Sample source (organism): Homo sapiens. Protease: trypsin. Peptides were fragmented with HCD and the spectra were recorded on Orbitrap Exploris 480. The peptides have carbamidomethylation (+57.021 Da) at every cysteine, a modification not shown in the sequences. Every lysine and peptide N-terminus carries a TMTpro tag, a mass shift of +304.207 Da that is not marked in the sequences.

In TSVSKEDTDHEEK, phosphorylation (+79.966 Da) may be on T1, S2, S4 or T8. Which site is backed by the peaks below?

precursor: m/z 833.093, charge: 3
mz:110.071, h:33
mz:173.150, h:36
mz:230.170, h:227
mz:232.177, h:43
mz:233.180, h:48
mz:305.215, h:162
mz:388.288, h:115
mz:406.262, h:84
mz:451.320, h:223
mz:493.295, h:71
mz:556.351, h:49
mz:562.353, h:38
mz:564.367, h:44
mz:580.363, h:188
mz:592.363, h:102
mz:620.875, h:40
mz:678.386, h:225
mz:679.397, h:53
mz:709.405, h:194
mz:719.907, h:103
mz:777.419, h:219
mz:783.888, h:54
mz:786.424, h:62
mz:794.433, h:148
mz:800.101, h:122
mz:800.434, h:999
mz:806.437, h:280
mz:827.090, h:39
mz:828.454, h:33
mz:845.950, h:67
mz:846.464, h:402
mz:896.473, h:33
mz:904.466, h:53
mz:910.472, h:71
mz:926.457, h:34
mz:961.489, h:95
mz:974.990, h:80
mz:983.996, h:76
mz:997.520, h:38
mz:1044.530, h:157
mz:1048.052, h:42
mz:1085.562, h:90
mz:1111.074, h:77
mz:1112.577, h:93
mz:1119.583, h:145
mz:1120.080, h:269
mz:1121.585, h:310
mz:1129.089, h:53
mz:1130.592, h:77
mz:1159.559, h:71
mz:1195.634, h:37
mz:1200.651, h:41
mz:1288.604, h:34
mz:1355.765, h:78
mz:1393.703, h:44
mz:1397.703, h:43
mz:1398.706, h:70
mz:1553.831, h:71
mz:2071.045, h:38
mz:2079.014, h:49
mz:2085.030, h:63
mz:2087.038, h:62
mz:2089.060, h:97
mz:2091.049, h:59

Assigned site T8: TSVSKEDT[+79.9663]DHEEK. Ion(s) b7²⁺ at 678.386, b4 at 679.397 and b7 at 1355.765: match for T8, no match for S4. b3 at 592.363, b7²⁺ at 678.386 and b7 at 1355.765 can be matched with the modification on T8, but not with it on S2. T8, not T1, is consistent with b1 at 406.262, b3 at 592.363 and b7²⁺ at 678.386.

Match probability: 99%
Peaks accounted for:
- 800.434: prec-H3PO4³⁺
- 846.464: y4
- 678.386: b7²⁺
- 451.320: y1
- 777.419: b9-H3PO4²⁺
- 709.405: y3
- 580.363: y2
- 305.215: whole tag
- 1044.530: y6-H3PO4
- 719.907: b8-H3PO4²⁺
- 592.363: b3
- 961.489: y5
- 406.262: b1
- 974.990: b12-H3PO4²⁺
- 1355.765: b7
- 493.295: b2
- 1553.831: b9-H3PO4
- 910.472: b11-H3PO4²⁺
- 1159.559: y7-H3PO4
- 845.950: b10-H3PO4²⁺
- 679.397: b4
- 904.466: y10-H3PO4²⁺
- 556.351: b5²⁺
- 564.367: a3
- 620.875: b6²⁺
- 827.090: prec-H2O³⁺
- 997.520: y12-H3PO4²⁺
- 562.353: y2-H2O
- 1288.604: y8-H3PO4
- 110.071: Imm-H
- 828.454: y4-H2O